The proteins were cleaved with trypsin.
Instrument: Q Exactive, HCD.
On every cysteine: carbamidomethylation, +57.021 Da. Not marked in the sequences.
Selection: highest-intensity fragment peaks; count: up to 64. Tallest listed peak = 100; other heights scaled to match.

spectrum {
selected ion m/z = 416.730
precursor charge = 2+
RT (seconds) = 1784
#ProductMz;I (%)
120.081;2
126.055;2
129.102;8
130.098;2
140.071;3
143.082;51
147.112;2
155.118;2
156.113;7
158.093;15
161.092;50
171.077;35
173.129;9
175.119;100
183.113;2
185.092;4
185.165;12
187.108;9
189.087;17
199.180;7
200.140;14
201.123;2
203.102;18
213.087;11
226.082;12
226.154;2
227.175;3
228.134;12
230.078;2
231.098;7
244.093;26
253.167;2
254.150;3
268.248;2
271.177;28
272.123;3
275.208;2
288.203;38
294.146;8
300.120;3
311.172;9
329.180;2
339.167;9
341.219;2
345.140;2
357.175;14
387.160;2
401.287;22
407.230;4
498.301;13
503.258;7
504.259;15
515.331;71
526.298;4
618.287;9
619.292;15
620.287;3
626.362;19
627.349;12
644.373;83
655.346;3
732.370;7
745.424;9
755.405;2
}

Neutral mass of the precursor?
Using (m/z − 1.00728) × 2, the mass is 831.445 Da.

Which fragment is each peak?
{"y(1)": 175.119, "y(2)": 288.203, "y(3)": 401.287, "y(4)": 515.331, "y(5)": 644.373, "y(6)": 745.424, "b(2)": 189.087, "y(1)-NH3": 158.093, "y(2)-NH3": 271.177, "y(4)-NH3": 498.301, "y(5)-H2O": 626.362, "y(5)-NH3": 627.349, "b(2)-H2O": 171.077, "b(3)-H2O": 300.120, "a(2)": 161.092, "II-CO internal": 199.180, "NI-CO internal": 200.140, "TE-CO internal": 203.102, "TE-H2O internal": 213.087, "EN-H2O internal": 226.082, "II internal": 227.175, "NI internal": 228.134, "TE internal": 231.098, "EN internal": 244.093, "ENI-H2O internal": 339.167, "NII internal": 341.219, "TEN internal": 345.140, "ENI internal": 357.175}

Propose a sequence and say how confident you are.
* STENIIR (99%)

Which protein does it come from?
Rhodanese-like domain protein (TDE_2591, Q73K26), residues 12 to 18.

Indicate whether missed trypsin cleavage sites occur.
Missed cleavages: none.

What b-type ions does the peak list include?
b2.

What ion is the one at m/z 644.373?
Assignment for m/z 644.373: y(5), i.e. the last 5 residues (ENIIR), charge 1+.